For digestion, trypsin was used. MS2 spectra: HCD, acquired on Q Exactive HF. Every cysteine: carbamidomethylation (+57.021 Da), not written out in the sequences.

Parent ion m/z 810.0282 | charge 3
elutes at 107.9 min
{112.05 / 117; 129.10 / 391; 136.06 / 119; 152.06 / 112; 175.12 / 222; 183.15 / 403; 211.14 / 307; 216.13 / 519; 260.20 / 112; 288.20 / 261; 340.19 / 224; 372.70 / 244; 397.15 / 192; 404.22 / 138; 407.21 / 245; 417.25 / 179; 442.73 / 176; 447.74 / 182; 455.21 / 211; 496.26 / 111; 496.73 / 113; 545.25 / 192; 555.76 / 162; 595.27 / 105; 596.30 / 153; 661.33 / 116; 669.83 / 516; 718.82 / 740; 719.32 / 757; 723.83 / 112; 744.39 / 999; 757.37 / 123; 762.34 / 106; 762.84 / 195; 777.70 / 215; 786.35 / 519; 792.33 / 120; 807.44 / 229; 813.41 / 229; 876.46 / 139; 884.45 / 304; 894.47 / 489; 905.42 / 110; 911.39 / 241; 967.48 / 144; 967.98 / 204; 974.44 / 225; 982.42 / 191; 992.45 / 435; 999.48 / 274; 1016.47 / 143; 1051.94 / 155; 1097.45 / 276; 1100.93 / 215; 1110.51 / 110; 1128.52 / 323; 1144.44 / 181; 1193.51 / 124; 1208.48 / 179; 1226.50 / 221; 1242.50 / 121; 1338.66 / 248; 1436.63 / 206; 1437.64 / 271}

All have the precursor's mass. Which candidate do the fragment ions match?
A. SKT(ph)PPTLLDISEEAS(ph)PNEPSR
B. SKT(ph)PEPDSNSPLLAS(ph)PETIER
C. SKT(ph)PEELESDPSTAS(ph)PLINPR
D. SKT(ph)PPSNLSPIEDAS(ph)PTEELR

Choice D (SKT(ph)PPSNLSPIEDAS(ph)PTEELR). Matched b and y ions per candidate: 4 for A, 10 for B, 4 for C and 21 for D.

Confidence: fairly confident
Peak annotations:
175.12,y1
288.20,y2
417.25,y3
744.39,y6
372.70,y6++
911.39,y7
982.42,y8
1097.45,y9
1226.50,y10
1436.63,y12
718.82,y12++
762.34,y13++
1016.47,y18++
216.13,b2
397.15,b3
792.33,b7
905.42,b8
992.45,b9
496.73,b9++
545.25,b10++
723.83,b13++
813.41,y7-H3PO4
407.21,y7-H3PO4++
884.45,y8-H3PO4
442.73,y8-H3PO4++
999.48,y9-H3PO4
1128.52,y10-H3PO4
1208.48,y10-H2O
1338.66,y12-H3PO4
669.83,y12-H3PO4++
967.48,y18-H3PO4++
807.44,b8-H3PO4
404.22,b8-H3PO4++
894.47,b9-H3PO4
974.44,b9-H2O
447.74,b9-H3PO4++
496.26,b10-H3PO4++
183.15,internal PI-CO
211.14,internal PI
340.19,internal PIE
455.21,internal PIED
596.30,internal PPSNLS
719.32,y12++ iso1
762.84,y13++ iso1
967.98,y18-H3PO4++ iso1
1437.64,y12 iso1